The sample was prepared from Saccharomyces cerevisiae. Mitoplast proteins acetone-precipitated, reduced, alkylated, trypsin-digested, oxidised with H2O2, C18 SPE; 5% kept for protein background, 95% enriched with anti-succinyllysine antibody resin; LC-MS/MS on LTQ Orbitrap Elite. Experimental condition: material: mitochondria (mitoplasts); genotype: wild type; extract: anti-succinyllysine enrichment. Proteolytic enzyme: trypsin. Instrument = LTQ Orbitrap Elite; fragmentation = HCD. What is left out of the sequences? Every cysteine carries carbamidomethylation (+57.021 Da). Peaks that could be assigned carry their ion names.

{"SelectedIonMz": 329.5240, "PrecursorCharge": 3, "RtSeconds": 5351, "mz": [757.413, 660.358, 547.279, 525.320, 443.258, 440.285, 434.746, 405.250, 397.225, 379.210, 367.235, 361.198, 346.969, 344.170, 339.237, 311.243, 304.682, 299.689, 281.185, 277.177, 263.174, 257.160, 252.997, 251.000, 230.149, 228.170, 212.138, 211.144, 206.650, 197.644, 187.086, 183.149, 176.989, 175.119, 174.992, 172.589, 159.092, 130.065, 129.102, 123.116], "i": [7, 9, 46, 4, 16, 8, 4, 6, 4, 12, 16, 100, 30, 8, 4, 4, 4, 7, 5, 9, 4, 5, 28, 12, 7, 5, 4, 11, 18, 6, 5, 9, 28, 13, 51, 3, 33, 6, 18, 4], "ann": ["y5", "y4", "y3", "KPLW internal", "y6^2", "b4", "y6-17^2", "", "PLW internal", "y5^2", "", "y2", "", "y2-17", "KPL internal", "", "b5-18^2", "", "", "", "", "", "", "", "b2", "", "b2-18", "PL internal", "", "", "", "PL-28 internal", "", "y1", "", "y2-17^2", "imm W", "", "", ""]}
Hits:
1) TKPLWWR (confidence 0.99)
PTMs: none
Chemical formula: C49H71N13O9
Calculated mass: 985.5498 Da
Mass error: +0.4 ppm
Intensity explained: 53%
Taxon: Saccharomyces cerevisiae
Precursor neutral mass: 985.550 Da
Specificity: one end was not made by the enzyme
Residues whose order the peaks leave open: none